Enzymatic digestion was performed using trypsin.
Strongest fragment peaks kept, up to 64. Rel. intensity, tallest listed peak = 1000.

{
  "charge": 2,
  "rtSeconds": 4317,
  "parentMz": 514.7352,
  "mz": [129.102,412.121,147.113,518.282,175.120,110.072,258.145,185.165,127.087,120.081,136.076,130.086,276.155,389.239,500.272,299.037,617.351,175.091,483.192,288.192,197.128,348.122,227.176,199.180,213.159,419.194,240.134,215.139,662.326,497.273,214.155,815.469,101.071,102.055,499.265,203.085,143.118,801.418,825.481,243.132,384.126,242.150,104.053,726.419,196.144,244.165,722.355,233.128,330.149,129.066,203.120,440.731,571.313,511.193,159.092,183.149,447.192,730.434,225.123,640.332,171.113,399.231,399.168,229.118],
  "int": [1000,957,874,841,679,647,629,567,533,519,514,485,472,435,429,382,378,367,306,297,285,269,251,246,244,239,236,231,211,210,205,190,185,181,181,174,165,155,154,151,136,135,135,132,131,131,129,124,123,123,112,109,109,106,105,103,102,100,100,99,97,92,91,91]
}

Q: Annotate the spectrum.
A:
102.055,E immonium
104.053,M immonium
129.102,y(1)-H2O+
130.086,y(1)-NH3+
147.113,y(1)+
258.145,y(2)-H2O+
276.155,y(2)+
299.037,b(2)+
348.122,b(3)-CH4SO+
384.126,a(3)+
389.239,y(3)+
412.121,b(3)+
447.192,b(4)-CH4SO+
483.192,a(4)+
500.272,y(4)-H2O+
511.193,b(4)+
518.282,y(4)+
617.351,y(5)+
730.434,y(6)+

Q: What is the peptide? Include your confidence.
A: M[Oxidation]C[Trioxidation]LVEIEK
Est. probability: 90%
Other candidates: none in contention

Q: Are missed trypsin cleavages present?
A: No site was missed.

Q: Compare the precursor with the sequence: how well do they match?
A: Calc. m/z 514.7356, error -0.7 ppm.

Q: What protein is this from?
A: NADH-ubiquinone oxidoreductase 75 kDa subunit, mitochondrial (Ndufs1, Q91VD9), residues 77 to 84.

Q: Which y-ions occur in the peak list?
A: y1, y2, y3, y4, y5 and y6.